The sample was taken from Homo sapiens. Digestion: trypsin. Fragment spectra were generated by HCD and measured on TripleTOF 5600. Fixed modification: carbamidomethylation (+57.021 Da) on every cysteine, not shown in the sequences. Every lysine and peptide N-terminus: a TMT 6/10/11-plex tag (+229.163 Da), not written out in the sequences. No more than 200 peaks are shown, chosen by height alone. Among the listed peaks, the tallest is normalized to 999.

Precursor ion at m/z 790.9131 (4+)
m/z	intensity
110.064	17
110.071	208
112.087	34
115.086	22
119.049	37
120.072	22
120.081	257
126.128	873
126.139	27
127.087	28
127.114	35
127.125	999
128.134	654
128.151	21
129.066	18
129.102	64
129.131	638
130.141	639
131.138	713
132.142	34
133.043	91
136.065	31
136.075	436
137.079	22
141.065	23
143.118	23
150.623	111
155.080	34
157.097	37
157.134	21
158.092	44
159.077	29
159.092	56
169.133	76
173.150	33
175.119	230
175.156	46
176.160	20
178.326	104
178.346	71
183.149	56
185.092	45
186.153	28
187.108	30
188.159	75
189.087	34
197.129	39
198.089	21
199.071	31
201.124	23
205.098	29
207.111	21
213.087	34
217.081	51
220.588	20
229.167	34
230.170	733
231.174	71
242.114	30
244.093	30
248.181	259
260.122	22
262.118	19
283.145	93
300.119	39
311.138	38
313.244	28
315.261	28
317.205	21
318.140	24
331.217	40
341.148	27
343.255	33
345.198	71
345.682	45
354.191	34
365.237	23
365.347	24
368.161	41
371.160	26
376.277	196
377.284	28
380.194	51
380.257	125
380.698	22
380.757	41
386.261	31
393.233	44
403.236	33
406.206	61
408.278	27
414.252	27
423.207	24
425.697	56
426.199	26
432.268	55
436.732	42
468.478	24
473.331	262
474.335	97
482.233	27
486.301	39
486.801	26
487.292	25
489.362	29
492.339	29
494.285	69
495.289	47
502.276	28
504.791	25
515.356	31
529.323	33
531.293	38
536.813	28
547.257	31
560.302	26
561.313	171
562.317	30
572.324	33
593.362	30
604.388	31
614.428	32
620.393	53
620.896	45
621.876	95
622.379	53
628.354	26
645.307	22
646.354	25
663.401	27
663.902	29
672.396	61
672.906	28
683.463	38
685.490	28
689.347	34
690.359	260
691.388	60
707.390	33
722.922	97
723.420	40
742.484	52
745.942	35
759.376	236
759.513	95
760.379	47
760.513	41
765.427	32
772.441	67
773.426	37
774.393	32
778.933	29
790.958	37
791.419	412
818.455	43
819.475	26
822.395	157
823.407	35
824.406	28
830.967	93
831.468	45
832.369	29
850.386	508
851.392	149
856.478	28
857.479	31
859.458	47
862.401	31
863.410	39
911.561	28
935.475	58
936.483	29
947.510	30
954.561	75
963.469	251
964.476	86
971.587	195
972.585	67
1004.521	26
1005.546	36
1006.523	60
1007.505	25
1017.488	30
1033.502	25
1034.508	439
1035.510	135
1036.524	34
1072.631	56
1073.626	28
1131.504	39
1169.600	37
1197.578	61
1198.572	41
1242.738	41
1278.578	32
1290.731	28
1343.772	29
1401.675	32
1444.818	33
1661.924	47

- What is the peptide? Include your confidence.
  TTEECLAYFGVSETTGLTPDQVKR - near certain, 99%

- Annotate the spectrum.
  127.125 (reporter ion) | 126.128 (reporter ion) | 230.170 (cleaved tag) | 131.138 (reporter ion) | 128.134 (reporter ion) | 130.141 (reporter ion) | 129.131 (reporter ion) | 850.386 (b5) | 1034.508 (b7) | 136.075 (Y immonium) | 690.359 (b4) | 120.081 (F immonium) | 963.469 (b6) | 175.119 (y1) | 971.587 (y6) | 561.313 (b3) | 822.395 (a5) | 851.392 (b5 13C) | 1035.510 (b7 13C) | 380.257 (y4(2+)) | 722.922 (y11(2+)) | 621.876 (y9(2+)) | 759.513 (y4) | 830.967 (y13(2+)) | 283.145 (YF-28 internal) | 133.043 (C(cam) immonium) | 964.476 (b6 13C) | 954.561 (y6-17) | 231.174 (cleaved tag 13C) | 972.585 (y6 13C) | 129.102 (GV-28 internal) | 1197.578 (b8) | 672.396 (y10(2+)) | 935.475 (a6) | 1072.631 (y7) | 432.268 (b2) | 622.379 (y9(2+) 13C) | 742.484 (y4-17) | 217.081 (SE internal) | 185.092 (PD-28 internal) | 831.468 (y13(2+) 13C) | 158.092 (y1-17) | 368.161 (YFG internal) | 760.513 (y4 13C) | 1198.572 (b8 13C) | 380.757 (y4(2+) 13C) | 1242.738 (y9) | 331.217 (b1) | 723.420 (y11(2+) 13C) | 486.301 (y6(2+)) | 311.138 (YF internal) | 157.097 (GV internal) | 132.142 (reporter ion 13C) | 112.087 (R-17 immonium) | 189.087 (SE-28 internal) | 213.087 (PD internal) | 1444.818 (y11) | 614.428 (y3-17) | 1401.675 (b10) | 515.356 (y2-17) | 199.071 (SE-18 internal) | 244.093 (DQ internal) | 593.362 (y8(2+)) | 187.108 (VS internal) | 562.317 (b3 13C) | 936.483 (a6 13C) | 778.933 (y12-17(2+)) | 832.369 (b5-18) | 663.902 (y10-18(2+) 13C) | 1343.772 (y10) | 205.098 (FG internal) | 159.077 (TG internal) | 1073.626 (y7 13C) | 536.813 (y7(2+)) | 414.252 (b2-18) | 341.148 (PDQ internal) | 663.401 (y10-18(2+)) | 486.801 (y6(2+) 13C) | 141.065 (TG-18 internal) | 137.079 (Y immonium 13C)

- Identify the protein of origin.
  Sarcoplasmic/endoplasmic reticulum calcium ATPase 1 (ATP2A1, O14983), residues 8 to 31.

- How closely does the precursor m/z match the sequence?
  The error is +2.2 ppm relative to the theoretical m/z of 790.9114.